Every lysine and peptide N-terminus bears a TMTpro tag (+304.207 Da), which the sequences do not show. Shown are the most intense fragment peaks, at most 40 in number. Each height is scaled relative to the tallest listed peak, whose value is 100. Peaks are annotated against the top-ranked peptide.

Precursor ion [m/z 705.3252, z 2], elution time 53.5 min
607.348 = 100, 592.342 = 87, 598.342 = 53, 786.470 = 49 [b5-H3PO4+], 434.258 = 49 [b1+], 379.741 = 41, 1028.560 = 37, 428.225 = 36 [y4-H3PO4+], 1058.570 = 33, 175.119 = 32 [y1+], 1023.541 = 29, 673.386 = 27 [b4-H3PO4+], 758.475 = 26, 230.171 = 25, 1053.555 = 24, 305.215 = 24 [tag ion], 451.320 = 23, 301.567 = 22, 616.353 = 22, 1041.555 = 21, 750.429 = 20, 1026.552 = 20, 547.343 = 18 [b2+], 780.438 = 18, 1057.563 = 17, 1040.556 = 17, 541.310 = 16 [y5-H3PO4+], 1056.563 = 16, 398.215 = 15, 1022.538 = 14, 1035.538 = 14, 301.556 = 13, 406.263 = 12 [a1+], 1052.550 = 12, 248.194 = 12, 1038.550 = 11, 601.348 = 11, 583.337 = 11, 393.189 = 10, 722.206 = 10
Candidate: ELGS[Phospho]LPSS[Phospho]R
Confidence: low
Not ruled out: ELGS[Phospho]LPS[Phospho]SR - low
The peaks do not settle the modification site.
Species: Mus musculus
Measured neutral mass: 1408.636 Da

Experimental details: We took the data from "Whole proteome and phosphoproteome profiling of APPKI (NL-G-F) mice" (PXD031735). The specimen is from Mus musculus. Conditions of this sample: material: brain. Digestion protease: trypsin. Fragment spectra were generated by HCD and measured on Q Exactive HF.